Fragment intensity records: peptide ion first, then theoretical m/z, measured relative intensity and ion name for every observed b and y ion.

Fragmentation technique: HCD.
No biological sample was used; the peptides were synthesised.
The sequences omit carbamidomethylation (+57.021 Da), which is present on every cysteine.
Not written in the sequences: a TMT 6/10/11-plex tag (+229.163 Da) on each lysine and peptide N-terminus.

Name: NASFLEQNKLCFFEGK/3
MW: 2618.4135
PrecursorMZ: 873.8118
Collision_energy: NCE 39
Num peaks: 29
344.213 799 b1
376.276 340 y1
415.250 529 b2
433.297 999 y2
502.282 559 b3
562.340 480 y3
649.351 579 b4
709.408 460 y4
743.928 140 y8²⁺
745.922 559 b9²⁺
762.435 380 b5
800.950 140 y9²⁺
802.464 240 b10²⁺
856.477 420 y5
864.979 220 y10²⁺
882.479 190 b11²⁺
891.477 430 b6
929.500 140 y11²⁺
956.014 110 b12²⁺
986.042 120 y12²⁺
1016.507 420 y6
1019.536 170 b7
1029.548 90 b13²⁺
1059.577 80 y13²⁺
1094.069 130 b14²⁺
1103.093 70 y14²⁺
1129.591 210 y7
1133.579 110 b8
1138.611 70 y15²⁺

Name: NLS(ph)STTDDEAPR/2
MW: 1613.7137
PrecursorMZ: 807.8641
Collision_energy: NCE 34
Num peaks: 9
175.119 470 y1
272.172 340 y2
343.209 709 y3
344.213 729 b1
457.297 290 b2
472.251 999 y4
587.278 729 y5
803.353 100 y7
991.433 180 y9

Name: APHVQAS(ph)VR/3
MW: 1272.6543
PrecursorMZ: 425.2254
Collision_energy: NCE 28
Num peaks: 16
175.119 410 y1
268.163 999 b3²⁺
274.187 220 y2
301.207 160 b1
317.697 210 b4²⁺
320.644 20 y5²⁺
370.179 30 y6²⁺
381.727 220 b5²⁺
398.260 230 b2
417.245 40 b6²⁺
441.186 20 y3
512.223 20 y4
535.319 519 b3
634.387 40 b4
640.281 10 y5
739.350 20 y6

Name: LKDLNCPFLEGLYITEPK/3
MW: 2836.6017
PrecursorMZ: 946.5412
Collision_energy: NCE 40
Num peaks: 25
237.168 10 y2²⁺
343.254 60 b1
350.760 20 b2²⁺
376.276 160 y1
408.273 340 b3²⁺
464.815 50 b4²⁺
473.328 999 y2
521.837 170 b5²⁺
601.852 500 b6²⁺
650.378 150 b7²⁺
700.512 30 b2
703.419 220 y4
723.913 420 b8²⁺
780.455 130 b9²⁺
815.539 140 b3
816.503 100 y5
844.976 110 b10²⁺
873.487 120 b11²⁺
928.623 30 b4
979.566 70 y6
1042.666 120 b5
1149.672 30 y8
1202.697 50 b6
1278.714 10 y9
1446.818 10 b8

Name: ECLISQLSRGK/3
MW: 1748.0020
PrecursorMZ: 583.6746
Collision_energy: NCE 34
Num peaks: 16
338.719 125 y4²⁺
359.213 458 b1
376.276 375 y1
395.261 83 y5²⁺
433.297 999 y2
502.806 166 y7²⁺
519.243 416 b2
559.348 250 y8²⁺
615.890 166 y9²⁺
632.328 749 b3
658.863 208 b9²⁺
695.906 458 y10²⁺
745.412 416 b4
832.444 166 b5
960.502 166 b6
1004.605 125 y7

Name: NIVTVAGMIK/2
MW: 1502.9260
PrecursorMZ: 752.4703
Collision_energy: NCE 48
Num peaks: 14
344.213 999 b1
376.276 290 y1
457.297 470 b2
489.360 110 y2
556.366 240 b3
620.400 40 y3
657.413 210 b4
677.422 80 y4
748.459 70 y5
756.482 50 b5
827.519 40 b6
847.527 20 y6
884.540 50 b7
948.575 30 y7

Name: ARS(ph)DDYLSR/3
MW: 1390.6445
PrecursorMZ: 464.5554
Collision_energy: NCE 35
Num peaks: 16
175.119 440 y1
188.121 20 y3²⁺
229.158 310 b2²⁺
262.151 410 y2
269.653 30 y4²⁺
301.207 80 b1
312.657 310 b3²⁺
370.171 559 b4²⁺
375.235 519 y3
427.684 939 b5²⁺
509.216 230 b6²⁺
538.298 999 y4
565.758 70 b7²⁺
653.325 450 y5
768.352 170 y6
1017.424 10 b6

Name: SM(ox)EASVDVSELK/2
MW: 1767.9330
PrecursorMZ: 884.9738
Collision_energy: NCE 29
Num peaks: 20
317.202 170 b1
376.276 500 y1
464.238 60 b2
489.360 460 y2
593.280 200 b3
618.402 160 y3
664.317 170 b4
705.434 280 y4
751.349 50 b5
804.503 999 y5
850.418 190 b6
919.530 330 y6
965.445 649 b7
1018.598 210 y7
1064.513 170 b8
1105.630 270 y8
1176.667 250 y9
1280.588 260 b10
1305.710 60 y10
1393.672 180 b11

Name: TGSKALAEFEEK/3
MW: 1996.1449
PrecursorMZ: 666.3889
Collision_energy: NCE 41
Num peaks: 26
331.218 250 b1
376.276 999 y1
388.239 100 b2
416.768 290 b4²⁺
452.287 539 b5²⁺
475.271 130 b3
505.318 649 y2
508.829 529 b6²⁺
544.347 360 b7²⁺
608.869 609 b8²⁺
634.361 350 y3
682.403 150 b9²⁺
746.924 180 b10²⁺
761.948 60 y9²⁺
781.429 360 y4
811.445 110 b11²⁺
832.529 130 b4
833.974 120 y11²⁺
903.566 130 b5
910.472 210 y5
981.509 280 y6
1016.650 80 b6
1087.688 70 b7
1094.593 130 y7
1165.630 130 y8
1216.730 80 b8